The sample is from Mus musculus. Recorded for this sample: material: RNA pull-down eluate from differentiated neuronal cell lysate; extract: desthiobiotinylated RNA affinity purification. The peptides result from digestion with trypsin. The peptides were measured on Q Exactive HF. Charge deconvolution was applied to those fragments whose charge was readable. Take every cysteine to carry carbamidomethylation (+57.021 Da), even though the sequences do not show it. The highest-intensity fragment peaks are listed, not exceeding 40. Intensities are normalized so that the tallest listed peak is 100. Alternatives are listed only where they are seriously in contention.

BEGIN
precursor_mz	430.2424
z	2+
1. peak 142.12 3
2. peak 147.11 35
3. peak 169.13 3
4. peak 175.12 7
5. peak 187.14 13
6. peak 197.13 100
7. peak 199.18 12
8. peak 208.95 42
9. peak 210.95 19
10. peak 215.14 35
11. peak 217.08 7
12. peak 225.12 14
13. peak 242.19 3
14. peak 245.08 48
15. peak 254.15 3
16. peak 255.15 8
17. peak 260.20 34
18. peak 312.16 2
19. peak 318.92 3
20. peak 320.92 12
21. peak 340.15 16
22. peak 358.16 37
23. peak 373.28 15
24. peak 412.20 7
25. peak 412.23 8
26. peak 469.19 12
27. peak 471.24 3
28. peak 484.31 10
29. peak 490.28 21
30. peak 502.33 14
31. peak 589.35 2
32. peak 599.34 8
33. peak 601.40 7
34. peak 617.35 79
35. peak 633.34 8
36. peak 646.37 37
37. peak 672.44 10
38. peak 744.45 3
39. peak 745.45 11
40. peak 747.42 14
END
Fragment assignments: y1 +K (147.11) | y2 +I (260.20) | y3 +L (373.28) | y4 +E (502.33) | y5 +D (617.35) | b3 +EID (358.16) | y2-H2O (242.19) | y4-H2O (484.31) | y5-H2O (599.34) | b2-H2O (225.12) | b3-H2O (340.15) | b4-H2O (469.19) | a2 (215.14) | internal DE-CO (217.08) | internal DE (245.08) | internal IDEL (471.24)
Interpretation: EIDELIK
ID confidence: weak, 60%
Runners-up: ELDEIIK [very weak, 30%]
The I/L forms fit the peaks equally well.
Observed mass: 858.470 Da